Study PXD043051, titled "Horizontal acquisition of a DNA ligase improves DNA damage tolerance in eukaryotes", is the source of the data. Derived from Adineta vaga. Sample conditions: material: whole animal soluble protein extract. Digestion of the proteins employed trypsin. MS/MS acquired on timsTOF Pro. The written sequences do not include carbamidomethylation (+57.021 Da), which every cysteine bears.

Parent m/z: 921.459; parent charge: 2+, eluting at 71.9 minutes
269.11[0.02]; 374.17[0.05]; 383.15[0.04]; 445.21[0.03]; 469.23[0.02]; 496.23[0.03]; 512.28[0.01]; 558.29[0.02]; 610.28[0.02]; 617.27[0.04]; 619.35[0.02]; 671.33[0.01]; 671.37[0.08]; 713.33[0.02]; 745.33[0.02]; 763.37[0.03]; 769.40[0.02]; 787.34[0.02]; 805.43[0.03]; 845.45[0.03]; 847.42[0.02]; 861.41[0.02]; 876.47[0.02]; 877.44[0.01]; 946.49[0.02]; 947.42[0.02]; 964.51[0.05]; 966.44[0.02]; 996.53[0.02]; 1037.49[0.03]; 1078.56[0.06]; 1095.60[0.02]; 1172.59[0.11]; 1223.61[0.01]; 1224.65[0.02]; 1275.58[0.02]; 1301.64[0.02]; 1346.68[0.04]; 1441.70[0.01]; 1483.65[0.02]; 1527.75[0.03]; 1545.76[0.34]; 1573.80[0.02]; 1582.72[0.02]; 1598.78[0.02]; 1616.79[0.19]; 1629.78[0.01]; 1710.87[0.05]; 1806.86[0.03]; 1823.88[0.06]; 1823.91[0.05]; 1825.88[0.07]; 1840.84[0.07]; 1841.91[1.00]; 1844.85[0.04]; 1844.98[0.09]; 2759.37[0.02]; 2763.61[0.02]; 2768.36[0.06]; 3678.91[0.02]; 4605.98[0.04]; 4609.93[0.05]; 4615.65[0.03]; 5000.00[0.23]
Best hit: MHNINNELAWMEVLK
Probability correct: 0.90
Monoisotopic mass: 1840.8964 Da; Cleavages seen: 10 of 14; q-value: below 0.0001; Observed mass: 1840.903 Da
Matched peaks: 269.11 = b2, 383.15 = b3, 496.23 = b4, 610.28 = b5, 619.35 = y5, 805.43 = y6, 847.42 = y14-NH3^2+, 876.47 = y7, 966.44 = b8, 1037.49 = b9, 1346.68 = y11, 1483.65 = b12, 1573.80 = y13, 1582.72 = b13, 1710.87 = y14, 1841.91 = parent